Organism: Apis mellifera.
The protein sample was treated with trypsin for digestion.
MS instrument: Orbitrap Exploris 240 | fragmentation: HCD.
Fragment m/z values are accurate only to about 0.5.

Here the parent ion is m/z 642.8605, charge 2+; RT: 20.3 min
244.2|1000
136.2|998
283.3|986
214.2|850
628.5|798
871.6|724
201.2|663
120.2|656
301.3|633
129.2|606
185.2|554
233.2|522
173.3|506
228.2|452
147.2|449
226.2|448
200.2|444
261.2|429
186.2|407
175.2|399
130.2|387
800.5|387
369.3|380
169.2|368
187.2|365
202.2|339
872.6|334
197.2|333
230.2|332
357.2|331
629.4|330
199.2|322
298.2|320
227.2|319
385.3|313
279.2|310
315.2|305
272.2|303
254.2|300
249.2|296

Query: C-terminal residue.
Lysine (K).

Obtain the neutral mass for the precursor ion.
The value is 1283.706 Da, the product of (m/z − 1.00728) and 2.

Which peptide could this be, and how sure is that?
VNSIAATPSSLPK, 99%

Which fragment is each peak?
y1 at 147.2, y2 at 244.2, y3 at 357.2, y6 at 628.5, y8 at 800.5, y9 at 871.6, b2 at 214.2, b3 at 301.3, y2-H2O at 226.2, b2-NH3 at 197.2, y6 isotope at 629.4, y9 isotope at 872.6